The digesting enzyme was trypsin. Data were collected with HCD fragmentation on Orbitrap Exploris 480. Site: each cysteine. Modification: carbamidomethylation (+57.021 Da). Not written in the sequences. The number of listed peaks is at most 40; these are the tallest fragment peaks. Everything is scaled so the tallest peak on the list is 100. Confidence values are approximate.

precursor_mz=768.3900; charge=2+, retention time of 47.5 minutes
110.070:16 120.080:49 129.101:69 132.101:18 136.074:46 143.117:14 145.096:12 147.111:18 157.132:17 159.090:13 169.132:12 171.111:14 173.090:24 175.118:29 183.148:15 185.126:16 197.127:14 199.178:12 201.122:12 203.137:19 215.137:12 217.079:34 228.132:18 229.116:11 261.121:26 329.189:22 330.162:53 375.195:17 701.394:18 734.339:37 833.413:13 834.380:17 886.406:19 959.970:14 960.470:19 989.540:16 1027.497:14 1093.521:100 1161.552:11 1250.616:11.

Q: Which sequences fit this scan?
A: TDLLPYVPFDAER, 99%

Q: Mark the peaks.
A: imm F (120.080), imm Y (136.074), internal VP-CO (169.132), y1 (175.118), internal VP (197.127), internal DL-CO (201.122), b2 (217.079), internal DL (229.116), internal PY (261.121), b3 (330.162), y3 (375.195), y6 (734.339), y7 (833.413), y9 (1093.521)

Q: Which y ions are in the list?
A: y1, y3, y6, y7 and y9.

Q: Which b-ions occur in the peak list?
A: b2 and b3.